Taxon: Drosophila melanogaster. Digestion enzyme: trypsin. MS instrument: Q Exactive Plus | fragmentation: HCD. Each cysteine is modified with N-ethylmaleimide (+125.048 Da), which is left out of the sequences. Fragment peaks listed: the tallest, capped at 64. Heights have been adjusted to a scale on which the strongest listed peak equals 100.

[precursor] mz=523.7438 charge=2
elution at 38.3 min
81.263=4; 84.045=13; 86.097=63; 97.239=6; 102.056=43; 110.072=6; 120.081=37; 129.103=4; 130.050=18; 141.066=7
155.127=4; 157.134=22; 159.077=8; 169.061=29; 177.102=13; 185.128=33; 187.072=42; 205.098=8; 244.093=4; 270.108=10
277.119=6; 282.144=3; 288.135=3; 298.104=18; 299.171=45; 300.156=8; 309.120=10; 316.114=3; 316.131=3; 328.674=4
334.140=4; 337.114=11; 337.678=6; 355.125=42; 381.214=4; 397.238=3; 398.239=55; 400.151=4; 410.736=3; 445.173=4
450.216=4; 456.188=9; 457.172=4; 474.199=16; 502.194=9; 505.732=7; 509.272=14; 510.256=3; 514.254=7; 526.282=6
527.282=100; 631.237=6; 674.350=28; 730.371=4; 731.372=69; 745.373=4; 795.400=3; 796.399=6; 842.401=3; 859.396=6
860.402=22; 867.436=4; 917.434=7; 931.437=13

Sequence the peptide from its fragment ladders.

Neutral mass 1045.473 Da (precursor m/z 523.7438, 2+).

y-ion ladder, read starting at the C-terminus, from H2O plus a proton (19.018):
y1 185.128: +166.110 = R(+10.01)
y2 299.171: +114.043 = N
y3 398.239: +99.068 = V
y4 527.282: +129.043 = E
y5 674.350: +147.068 = F
y6 731.372: +57.022 = G
y? 917.434: +186.062 = maybe W, or A + D, or E + G; order not shown
From the last y ion to the intact peptide (MH+): 129.05 = E

b ions read from the N-terminal end; the starting point is a proton (1.007):
b? 187.072: +186.065 = maybe W, or A + D, or E + G; order not shown
b? 316.114: +129.042 = E

The complement of y 917.434 lies 57.02 from b 187.072: G

The spectrum matches EGEGFEVNR[+10.0083], whose calculated mass is 1045.470 Da.

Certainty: 99%
Peaks accounted for: 185.128 y1, 299.171 y2, 398.239 y3, 527.282 y4, 674.350 y5, 337.678 y5^2, 731.372 y6, 917.434 y8, 187.072 b2, 316.114 b3, 282.144 y2-17, 381.214 y3-17, 509.272 y4-18, 510.256 y4-17, 328.674 y5-18^2, 842.401 y7-18, 450.216 y8-18^2, 169.061 b2-18, 298.104 b3-18, 355.125 b4-18, 502.194 b5-18, 631.237 b6-18, 102.056 a1, 159.077 a2, 177.102 internal GF-28, 205.098 internal GF, 244.093 internal GEG, 277.119 internal FE, 316.131 internal EGF-18, 334.140 internal EGF, 84.045 immonium E-18, 120.081 immonium F